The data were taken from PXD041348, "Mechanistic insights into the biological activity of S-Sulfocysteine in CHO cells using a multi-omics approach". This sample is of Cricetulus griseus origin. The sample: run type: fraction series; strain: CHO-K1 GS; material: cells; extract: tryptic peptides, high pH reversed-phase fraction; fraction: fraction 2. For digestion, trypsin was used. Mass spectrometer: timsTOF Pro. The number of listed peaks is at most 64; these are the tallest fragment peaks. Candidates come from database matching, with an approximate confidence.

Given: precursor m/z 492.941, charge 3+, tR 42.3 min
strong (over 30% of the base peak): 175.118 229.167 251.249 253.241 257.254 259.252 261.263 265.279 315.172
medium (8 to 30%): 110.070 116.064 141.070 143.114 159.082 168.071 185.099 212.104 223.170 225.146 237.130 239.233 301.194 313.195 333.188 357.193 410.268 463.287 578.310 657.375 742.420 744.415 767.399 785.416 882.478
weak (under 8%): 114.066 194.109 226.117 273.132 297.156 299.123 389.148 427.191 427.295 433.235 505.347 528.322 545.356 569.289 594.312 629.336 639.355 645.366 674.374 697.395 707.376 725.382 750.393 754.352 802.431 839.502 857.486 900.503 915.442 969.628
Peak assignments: 175.118: y1 +R, 545.356: y4 +TLR, 463.287: b2 +[TMTpro]-TG, 578.310: b3 +D, 528.322: y4-NH3, 657.375: y5-NH3, 882.478: y7-NH3, 785.416: b5-H2O, 915.442: b6-NH3
Top hit: [TMTpro]-TGDPQETLRR
Chance of being right: 90%
Not ruled out: -
Elemental formula: C55[13C]7H106N18[15N]2O21; Theoretical neutral mass: 1475.8017 Da; Intensity explained: 10%; Bonds covered: 4 of 9; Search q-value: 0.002; Residues whose order the peaks leave open: T1-G2, P4-E6, T7-R9